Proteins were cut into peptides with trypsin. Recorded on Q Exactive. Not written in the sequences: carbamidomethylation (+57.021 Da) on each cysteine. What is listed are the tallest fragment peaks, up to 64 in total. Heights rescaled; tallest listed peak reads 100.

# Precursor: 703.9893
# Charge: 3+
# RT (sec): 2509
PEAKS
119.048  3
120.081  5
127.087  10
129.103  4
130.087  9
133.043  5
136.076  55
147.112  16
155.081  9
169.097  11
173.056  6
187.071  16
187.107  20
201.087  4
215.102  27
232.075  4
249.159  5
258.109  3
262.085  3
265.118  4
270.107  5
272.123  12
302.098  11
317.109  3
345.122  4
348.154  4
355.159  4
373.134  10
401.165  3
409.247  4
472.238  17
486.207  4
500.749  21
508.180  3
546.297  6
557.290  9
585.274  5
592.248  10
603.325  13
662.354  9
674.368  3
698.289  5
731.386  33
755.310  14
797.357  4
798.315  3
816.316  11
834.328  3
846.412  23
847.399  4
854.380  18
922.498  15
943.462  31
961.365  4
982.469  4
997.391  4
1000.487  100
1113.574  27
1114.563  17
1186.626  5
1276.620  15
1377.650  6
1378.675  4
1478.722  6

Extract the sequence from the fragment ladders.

Neutral mass 2108.946 Da (precursor m/z 703.9893, 3+).

y ions, from the C-terminus, starting at water plus a proton (19.018):
y1 147.112: +128.094 = K
y3 409.247: +262.135 = possibly V + Y (order not shown)
y4 546.297: +137.050 = H
y5 603.325: +57.028 = G
y6 674.368: +71.043 = A
y7 731.386: +57.018 = G
y8 846.412: +115.026 = D
y9 943.462: +97.050 = P
y10 1000.487: +57.025 = G
y11 1113.574: +113.087 = L/I
y12 1276.620: +163.046 = Y
y14 1478.722: +202.102 = a mass that would fit T + T
Going from the last y ion to the whole peptide (MH+): 631.23 = residues left unassigned

b series, N-terminal residue first, counted from a proton (1.007):
b2 215.102: +214.095 = possibly D + V (order not shown)
b3 272.123: +57.021 = G
b4 401.165: +129.042 = E
b ion 834.328: +433.163 = residues left unassigned
b ion 997.391: +163.063 = Y

Between the cleavages of b 401.165 and y 1478.722, by the precursor mass: 231.07 = possibly A + C(+57.02) (order not shown)

Combined: (214.095 Da)GE(231.07 Da)(202.102 Da)YLGPDGAGH(262.135 Da)K. These steps give only the mass of each gap. Leu and Ile weigh the same, so both are written L.

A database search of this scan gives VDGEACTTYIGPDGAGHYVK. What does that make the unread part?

VD accounts for the 214.095 gap (calc. 214.095).
AC[Carbamidomethyl] accounts for the 231.07 gap (calc. 231.068).
TT accounts for the 202.102 gap (calc. 202.095).
YV accounts for the 262.135 gap (calc. 262.132).
Whole peptide: calculated 2108.947 Da, measured 2108.946.

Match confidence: 0.99
Explained peaks: 1000.49 -> y10, 136.08 -> Imm-Y, 731.39 -> y7, 943.46 -> y9, 215.10 -> b2, 1113.57 -> y11, 846.41 -> y8, 500.75 -> y10^2, 187.11 -> a2, 472.24 -> y9^2, 187.07 -> int(GE), 147.11 -> y1, 1276.62 -> y12, 603.33 -> y5, 272.12 -> b3, 302.10 -> int(DGE), 816.32 -> b8-H2O, 127.09 -> int(GP-CO), 373.13 -> int(DGEA), 557.29 -> y11^2, 130.09 -> y1-NH3, 155.08 -> int(GP), 1478.72 -> y14, 173.06 -> int(DG), 546.30 -> y4, 133.04 -> Imm-C(cam), 270.11 -> int(GPD), 409.25 -> y3, 982.47 -> y10-H2O, 997.39 -> b9, 265.12 -> int(TY), 201.09 -> int(EA), 232.08 -> int(AC), 129.10 -> y1-H2O, 834.33 -> b8, 258.11 -> int(GEA), 401.17 -> b4, 262.09 -> int(CT), 674.37 -> y6